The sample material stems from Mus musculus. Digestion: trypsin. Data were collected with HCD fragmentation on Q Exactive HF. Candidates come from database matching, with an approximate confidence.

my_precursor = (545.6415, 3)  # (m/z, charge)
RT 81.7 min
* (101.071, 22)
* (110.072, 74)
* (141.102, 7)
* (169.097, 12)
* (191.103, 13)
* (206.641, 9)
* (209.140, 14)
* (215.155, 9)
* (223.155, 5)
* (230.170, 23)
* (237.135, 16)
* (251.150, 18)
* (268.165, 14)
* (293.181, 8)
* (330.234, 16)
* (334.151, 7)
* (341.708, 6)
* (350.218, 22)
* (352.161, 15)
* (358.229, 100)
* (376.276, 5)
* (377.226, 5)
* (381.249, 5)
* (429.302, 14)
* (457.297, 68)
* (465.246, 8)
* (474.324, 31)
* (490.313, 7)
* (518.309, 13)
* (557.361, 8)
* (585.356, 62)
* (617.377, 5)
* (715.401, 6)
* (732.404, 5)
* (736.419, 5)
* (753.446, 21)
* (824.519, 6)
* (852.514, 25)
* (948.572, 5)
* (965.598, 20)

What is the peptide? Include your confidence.
[+229.1629]-QVQPAVLHVDQTA, probability 0.99

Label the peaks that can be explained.
imm Q 101.07
imm H 110.07
int. PA-CO 141.10
int. PA 169.10
y2 191.10
int. HV-CO 209.14
int. LH-CO 223.16
intact tag 230.17
int. HV 237.14
int. LH 251.15
int. PAV 268.17
a1 330.23
int. VLH 350.22
int. HVD 352.16
b1 358.23
int. PAVL 381.25
a2 429.30
b2 457.30
int. LHVD 465.25
int. PAVLH 518.31
a3 557.36
b3 585.36
int. PAVLHV 617.38
b5-NH3 736.42
b5 753.45
a6 824.52
b6 852.51
b7-NH3 948.57
b7 965.60